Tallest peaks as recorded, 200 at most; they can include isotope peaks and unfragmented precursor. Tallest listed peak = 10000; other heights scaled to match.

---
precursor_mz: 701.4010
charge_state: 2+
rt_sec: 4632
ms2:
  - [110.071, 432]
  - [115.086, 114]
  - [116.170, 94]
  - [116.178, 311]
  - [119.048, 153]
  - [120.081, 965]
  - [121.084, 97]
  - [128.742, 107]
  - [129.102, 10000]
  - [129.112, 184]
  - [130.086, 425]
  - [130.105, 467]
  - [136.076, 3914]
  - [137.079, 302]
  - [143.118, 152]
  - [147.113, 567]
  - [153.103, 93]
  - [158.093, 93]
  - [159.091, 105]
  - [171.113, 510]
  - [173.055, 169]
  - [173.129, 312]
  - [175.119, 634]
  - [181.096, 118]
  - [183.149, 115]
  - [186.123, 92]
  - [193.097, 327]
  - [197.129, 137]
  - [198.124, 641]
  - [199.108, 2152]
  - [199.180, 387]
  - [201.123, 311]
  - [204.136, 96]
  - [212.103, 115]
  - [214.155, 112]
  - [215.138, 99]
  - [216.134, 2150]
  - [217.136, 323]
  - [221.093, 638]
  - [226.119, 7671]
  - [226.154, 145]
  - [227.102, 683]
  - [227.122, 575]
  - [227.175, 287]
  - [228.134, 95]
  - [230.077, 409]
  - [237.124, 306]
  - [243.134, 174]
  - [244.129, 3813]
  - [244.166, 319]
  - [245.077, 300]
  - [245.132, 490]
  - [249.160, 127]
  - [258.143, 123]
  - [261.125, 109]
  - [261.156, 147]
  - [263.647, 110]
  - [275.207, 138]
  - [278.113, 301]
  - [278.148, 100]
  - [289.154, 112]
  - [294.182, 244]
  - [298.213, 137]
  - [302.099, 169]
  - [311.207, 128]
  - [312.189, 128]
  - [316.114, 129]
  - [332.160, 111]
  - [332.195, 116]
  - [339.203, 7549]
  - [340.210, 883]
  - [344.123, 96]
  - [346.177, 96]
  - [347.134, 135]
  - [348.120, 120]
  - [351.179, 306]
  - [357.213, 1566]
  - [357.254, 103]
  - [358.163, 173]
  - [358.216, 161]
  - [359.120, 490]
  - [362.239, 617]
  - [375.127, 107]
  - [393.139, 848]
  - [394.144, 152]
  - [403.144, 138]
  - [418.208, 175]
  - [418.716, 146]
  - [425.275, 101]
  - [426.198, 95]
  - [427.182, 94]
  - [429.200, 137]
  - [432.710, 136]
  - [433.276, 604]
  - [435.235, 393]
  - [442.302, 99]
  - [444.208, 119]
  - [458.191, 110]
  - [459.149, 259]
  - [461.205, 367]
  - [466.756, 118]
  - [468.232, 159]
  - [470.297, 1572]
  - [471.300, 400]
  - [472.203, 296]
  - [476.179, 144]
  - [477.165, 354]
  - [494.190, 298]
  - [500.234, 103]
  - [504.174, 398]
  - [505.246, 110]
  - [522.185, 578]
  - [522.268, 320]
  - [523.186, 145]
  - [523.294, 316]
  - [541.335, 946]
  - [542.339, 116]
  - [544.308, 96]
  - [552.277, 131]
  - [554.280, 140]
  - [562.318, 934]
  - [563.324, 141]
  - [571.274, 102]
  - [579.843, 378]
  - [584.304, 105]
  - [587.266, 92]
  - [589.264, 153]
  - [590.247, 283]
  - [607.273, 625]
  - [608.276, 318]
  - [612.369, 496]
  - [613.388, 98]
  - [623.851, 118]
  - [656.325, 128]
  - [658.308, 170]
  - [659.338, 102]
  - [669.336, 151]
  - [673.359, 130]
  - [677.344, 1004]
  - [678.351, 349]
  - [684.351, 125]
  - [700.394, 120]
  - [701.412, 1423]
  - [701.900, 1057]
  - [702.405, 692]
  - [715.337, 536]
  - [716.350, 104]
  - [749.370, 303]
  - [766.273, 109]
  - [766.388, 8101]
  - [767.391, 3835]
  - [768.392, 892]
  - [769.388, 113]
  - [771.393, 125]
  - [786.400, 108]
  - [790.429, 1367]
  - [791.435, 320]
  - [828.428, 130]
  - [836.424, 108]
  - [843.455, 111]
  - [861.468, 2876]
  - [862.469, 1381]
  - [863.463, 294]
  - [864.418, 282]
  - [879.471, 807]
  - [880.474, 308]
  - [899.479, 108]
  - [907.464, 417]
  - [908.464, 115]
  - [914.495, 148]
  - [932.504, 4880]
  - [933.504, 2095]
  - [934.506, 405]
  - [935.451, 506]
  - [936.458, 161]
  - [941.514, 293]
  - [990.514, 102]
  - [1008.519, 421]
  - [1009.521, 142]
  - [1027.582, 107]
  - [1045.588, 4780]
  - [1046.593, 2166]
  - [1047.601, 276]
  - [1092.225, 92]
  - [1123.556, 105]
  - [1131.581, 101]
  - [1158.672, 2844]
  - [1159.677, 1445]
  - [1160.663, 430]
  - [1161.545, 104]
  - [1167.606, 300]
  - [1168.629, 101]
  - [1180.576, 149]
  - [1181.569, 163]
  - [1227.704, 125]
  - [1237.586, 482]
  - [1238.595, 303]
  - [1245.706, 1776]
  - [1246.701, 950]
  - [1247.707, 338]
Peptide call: [+57.0215]-VSILAAIDEASKK
How sure: highly likely, 85%
Alternatives: another sequence or form [less likely, 15%]
Modifications: carbamidomethylation on the N-terminus; Elemental formula: C61H108N16O21; Monoisotopic mass: 1400.7875 Da; Precursor mass error: -0.0 ppm; Matched intensity: 60%; Protein match: Apolipoprotein A-I (APOA1, P15497); Organism: Bos taurus
Peak labels: {"129.102": "a1", "226.119": "b2-H2O", "339.203": "b3-H2O", "932.504": "y9", "1045.588": "y10", "244.129": "b2", "861.468": "y8", "1158.672": "y11", "1046.593": "y10 M+1", "216.134": "a2", "933.504": "y9 M+1", "1245.706": "y12", "470.297": "b4", "357.213": "b3", "1159.677": "y11 M+1", "862.469": "y8 M+1", "790.429": "y7", "677.344": "y6", "1246.701": "y12 M+1", "541.335": "b5", "562.318": "y5", "340.210": "b3-H2O M+1", "362.239": "y3", "433.276": "y4", "227.122": "b2-H2O M+1", "147.113": "y1", "612.369": "b6", "245.132": "b2 M+1", "130.105": "a1 M+1", "130.086": "y1-NH3", "934.506": "y9 M+2", "471.300": "b4 M+1", "199.180": "internal IL-CO", "579.843": "y11(2+)", "678.351": "y6 M+1", "1247.707": "y12 M+2", "217.136": "a2 M+1", "791.435": "y7 M+1", "523.294": "y10(2+)", "173.129": "internal SI-CO", "201.123": "internal SI", "245.077": "internal DE", "227.175": "internal IL", "1047.601": "y10 M+2", "358.163": "internal IDE", "358.216": "b3 M+1", "914.495": "y9-H2O", "563.324": "y5 M+1", "275.207": "y2", "403.144": "internal DEAS", "429.200": "internal AIDE", "298.213": "internal ILA", "316.114": "internal DEA", "1227.704": "y12-H2O", "466.756": "y9(2+)", "542.339": "b5 M+1", "843.455": "y8-H2O", "1027.582": "y10-H2O", "659.338": "y6-H2O", "442.302": "a4", "544.308": "y5-H2O"}

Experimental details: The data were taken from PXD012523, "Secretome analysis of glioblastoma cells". Biological source: Homo sapiens. The sample was digested using trypsin. For these measurements the instrument was Q Exactive and fragmentation was done by HCD.